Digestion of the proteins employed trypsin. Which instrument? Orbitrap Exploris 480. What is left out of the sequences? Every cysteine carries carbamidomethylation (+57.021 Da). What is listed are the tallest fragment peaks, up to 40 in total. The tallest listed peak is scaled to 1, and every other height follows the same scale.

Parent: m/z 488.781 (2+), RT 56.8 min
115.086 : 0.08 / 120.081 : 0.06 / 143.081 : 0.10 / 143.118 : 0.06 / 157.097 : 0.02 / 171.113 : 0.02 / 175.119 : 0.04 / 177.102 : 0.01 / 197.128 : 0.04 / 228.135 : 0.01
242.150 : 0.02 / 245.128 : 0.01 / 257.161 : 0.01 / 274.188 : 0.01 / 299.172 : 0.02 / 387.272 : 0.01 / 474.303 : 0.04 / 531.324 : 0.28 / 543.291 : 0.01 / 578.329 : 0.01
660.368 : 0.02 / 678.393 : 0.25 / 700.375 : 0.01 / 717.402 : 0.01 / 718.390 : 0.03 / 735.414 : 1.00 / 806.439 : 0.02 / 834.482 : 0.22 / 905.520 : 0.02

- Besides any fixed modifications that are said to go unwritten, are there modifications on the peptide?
  No, there is none to report.

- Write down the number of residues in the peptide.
  It contains 10 residues.

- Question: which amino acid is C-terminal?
  The residue is arginine (R).

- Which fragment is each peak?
  - y1, 175.119
- y2, 274.188
- y3, 387.272
- y4, 474.303
- y5, 531.324
- y6, 678.393
- y7, 735.414
- y8, 834.482
- y9, 905.520
- b2, 143.081
- b3, 242.150
- b4, 299.172
- y2-17, 257.161
- y7-18, 717.402
- y7-17, 718.390
- a2, 115.086
- internal AV-28, 143.118
- internal VG, 157.097
- internal AV, 171.113
- internal AVG, 228.135
- immonium F, 120.081

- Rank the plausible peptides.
  AAVGFGSIVR
How sure: firm

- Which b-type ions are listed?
  b2, b3 and b4.

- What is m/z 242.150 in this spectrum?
  The peak at m/z 242.150 is assigned to b3, which represents the first 3 residues (AAV), charge 1+.

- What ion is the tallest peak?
  mz=735.414; ion=y7; description=the last 7 residues (GFGSIVR), charge 1+

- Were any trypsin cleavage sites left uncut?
  Missed sites: 0.